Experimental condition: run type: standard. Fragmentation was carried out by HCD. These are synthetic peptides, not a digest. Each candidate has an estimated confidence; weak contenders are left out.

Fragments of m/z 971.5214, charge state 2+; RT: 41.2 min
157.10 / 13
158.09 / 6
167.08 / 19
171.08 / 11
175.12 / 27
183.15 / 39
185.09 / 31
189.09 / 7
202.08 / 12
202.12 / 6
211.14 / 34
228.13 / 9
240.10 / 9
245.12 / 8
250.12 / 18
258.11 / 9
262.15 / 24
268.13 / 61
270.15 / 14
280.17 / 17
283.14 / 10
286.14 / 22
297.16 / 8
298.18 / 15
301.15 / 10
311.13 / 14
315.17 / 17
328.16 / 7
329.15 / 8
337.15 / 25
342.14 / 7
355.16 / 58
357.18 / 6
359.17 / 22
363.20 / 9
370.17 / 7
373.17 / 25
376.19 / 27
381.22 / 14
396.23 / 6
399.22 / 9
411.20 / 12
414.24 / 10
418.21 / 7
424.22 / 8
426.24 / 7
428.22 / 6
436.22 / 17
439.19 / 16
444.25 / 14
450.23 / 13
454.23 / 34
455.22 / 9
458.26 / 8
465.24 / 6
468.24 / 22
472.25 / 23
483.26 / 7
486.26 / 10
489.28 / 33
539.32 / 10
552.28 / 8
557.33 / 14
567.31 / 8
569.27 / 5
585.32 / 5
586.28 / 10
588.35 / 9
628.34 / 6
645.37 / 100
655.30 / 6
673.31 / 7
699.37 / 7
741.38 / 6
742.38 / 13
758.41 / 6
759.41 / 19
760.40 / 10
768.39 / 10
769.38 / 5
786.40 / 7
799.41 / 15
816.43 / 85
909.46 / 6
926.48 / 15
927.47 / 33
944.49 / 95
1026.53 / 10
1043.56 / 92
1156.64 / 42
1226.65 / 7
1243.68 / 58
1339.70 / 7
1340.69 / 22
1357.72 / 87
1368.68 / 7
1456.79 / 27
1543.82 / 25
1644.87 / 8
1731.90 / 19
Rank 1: LPSTSVNSLVQGNGVLNSR (prob. 99%)
Modified residues: none | Theoretical neutral mass: 1941.0280 Da | Mass error: +0.2 ppm | Intensity explained: 78% | Bonds covered: 17 of 18 | Neutral mass: 1941.028 Da
Annotation: 157.10 -> GV internal; 158.09 -> y1-NH3; 167.08 -> PS-H2O internal; 171.08 -> ST-H2O internal; 175.12 -> y1; 183.15 -> a2; 185.09 -> PS internal; 189.09 -> ST internal; 202.08 -> NS internal; 211.14 -> b2; 228.13 -> VQ internal; 245.12 -> y2-NH3; 262.15 -> y2; 268.13 -> PST-H2O internal; 280.17 -> b3-H2O; 283.14 -> SVN-H2O internal; 286.14 -> PST internal; 297.16 -> NSL-H2O internal; 298.18 -> b3; 301.15 -> SVN internal; 315.17 -> NSL internal; 359.17 -> y3-NH3; 373.17 -> PSTS internal; 376.19 -> y3; 381.22 -> b4-H2O; 399.22 -> b4; 414.24 -> VNSL internal; 458.26 -> a5; 468.24 -> b5-H2O; 472.25 -> y4-NH3; 486.26 -> b5; 489.28 -> y4; 557.33 -> a6; 567.31 -> b6-H2O; 585.32 -> b6; 586.28 -> PSTSVN internal; 588.35 -> y5; 628.34 -> y6-NH3; 645.37 -> y6; 699.37 -> b7; 742.38 -> y7-NH3; 758.41 -> a8; 759.41 -> y7; 768.39 -> b8-H2O; 769.38 -> b8-NH3; 786.40 -> b8; 799.41 -> y8-NH3; 816.43 -> y8; 926.48 -> y9-H2O; 927.47 -> y9-NH3; 944.49 -> y9; 1026.53 -> y10-NH3; 1043.56 -> y10; 1156.64 -> y11; 1226.65 -> y12-NH3; 1243.68 -> y12; 1339.70 -> y13-H2O; 1340.69 -> y13-NH3; 1357.72 -> y13; 1456.79 -> y14; 1543.82 -> y15; 1644.87 -> y16; 1731.90 -> y17